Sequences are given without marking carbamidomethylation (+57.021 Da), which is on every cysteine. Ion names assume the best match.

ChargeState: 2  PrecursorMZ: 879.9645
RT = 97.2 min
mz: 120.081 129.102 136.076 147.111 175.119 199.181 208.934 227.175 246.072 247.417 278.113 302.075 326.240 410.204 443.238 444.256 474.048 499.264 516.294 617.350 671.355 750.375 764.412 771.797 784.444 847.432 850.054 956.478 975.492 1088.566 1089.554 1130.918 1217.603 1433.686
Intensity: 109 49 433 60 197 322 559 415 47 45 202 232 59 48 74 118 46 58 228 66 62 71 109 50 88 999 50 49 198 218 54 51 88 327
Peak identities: 175.119: y(1) +R; 750.375: y(6); 847.432: y(7) +P; 975.492: y(8) +Q; 1088.566: y(9) +L; 1217.603: y(10) +E; 1433.686: y(12) +SE; 227.175: b(2) +LL; 326.240: b(3) +V; 671.355: b(6) +SEE; 784.444: b(7) +L; 199.181: a(2); 120.081: imm. F
Leading candidate: LLVSEELQPFGEQ(+0.98)LR - 0.90
Modified residues: deamidation on Q13
Formula: C79H127N19O26
Theoretical neutral mass: 1757.9200 Da
Backbone bonds with an ion: 8 of 14
Measured neutral mass: 1757.914 Da

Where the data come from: Organism(s): Arabidopsis thaliana. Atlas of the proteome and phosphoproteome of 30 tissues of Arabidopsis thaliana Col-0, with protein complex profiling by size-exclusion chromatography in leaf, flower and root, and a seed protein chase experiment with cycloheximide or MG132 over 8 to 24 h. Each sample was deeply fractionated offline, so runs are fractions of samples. Proteins were subjected to digestion with trypsin. Acquired on Q Exactive HF with HCD.